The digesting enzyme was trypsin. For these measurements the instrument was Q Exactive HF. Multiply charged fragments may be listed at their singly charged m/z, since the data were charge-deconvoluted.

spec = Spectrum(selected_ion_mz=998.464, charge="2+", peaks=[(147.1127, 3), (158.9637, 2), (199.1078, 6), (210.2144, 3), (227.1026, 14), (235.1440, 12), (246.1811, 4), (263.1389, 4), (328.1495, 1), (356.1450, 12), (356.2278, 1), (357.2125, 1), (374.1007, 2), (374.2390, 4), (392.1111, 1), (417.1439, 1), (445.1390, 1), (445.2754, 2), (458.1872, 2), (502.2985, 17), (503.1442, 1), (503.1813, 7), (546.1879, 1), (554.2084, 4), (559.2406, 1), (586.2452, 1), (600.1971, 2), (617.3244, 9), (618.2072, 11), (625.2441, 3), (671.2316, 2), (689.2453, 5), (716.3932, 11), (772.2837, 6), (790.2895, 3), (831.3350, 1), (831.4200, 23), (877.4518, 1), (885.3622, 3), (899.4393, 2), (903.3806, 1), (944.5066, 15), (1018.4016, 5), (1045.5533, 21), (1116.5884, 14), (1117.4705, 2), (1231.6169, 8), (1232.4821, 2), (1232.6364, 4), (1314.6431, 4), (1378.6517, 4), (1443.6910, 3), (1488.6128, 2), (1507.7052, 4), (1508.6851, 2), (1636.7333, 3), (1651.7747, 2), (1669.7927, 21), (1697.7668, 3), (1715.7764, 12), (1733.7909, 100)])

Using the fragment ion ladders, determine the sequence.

The precursor ion (m/z 998.464, charge 2+) has a neutral mass of 1994.913 Da.

The y ions, taken from the C-terminus, build up from water plus a proton (19.018):
y1 147.1127: +128.0949 = K
y2 246.1811: +99.0684 = V
y3 374.2390: +128.0579 = Q
y4 445.2754: +71.0364 = A
y5 502.2985: +57.0231 = G
y6 617.3244: +115.0259 = D
y7 716.3932: +99.0688 = V
y8 831.4200: +115.0268 = D
y9 944.5066: +113.0866 = L/I
y10 1045.5533: +101.0467 = T
y11 1116.5884: +71.0351 = A
y12 1231.6169: +115.0285 = D
y13 1378.6517: +147.0348 = M(+15.99)
y14 1507.7052: +129.0535 = E
y15 1636.7333: +129.0281 = E
y16 1733.7909: +97.0576 = P
From the final y ion to the whole peptide (MH+): 262.13 = a gap that could be V + Y

So far the sequence reads [262.13]PEEM[+15.9949]DATLDVDGAQVK, with masses in place of the unread parts. L stands for leucine or isoleucine, which have the same mass.

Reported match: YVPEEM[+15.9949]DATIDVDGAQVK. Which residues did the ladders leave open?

262.13 Da is YV, whose residues add up to 262.132.
Whole peptide: calculated 1994.914 Da, measured 1994.913.

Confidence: secure, 99%
Peaks accounted for:
ion	m/z
y1+	147.1127
y2+	246.1811
y3+	374.2390
y4+	445.2754
y5+	502.2985
y6+	617.3244
y7+	716.3932
y8+	831.4200
y9+	944.5066
y10+	1045.5533
y11+	1116.5884
y12+	1231.6169
y13+	1378.6517
y14+	1507.7052
y15+	1636.7333
y16+	1733.7909
b2+	263.1389
y3-H2O+	356.2278
y3-NH3+	357.2125
y14-CH4SO+	1443.6910
y16-CH4SO+	1669.7927
y16-H2O+	1715.7764
a2+	235.1440
PE-CO internal	199.1078
PE internal	227.1026
PEE internal	356.1450
EM[+15.9949]D-H2O internal	374.1007
EM[+15.9949]D internal	392.1111
PEEM[+15.9949] internal	503.1813
PEEM[+15.9949]D internal	618.2072
PEEM[+15.9949]DA internal	689.2453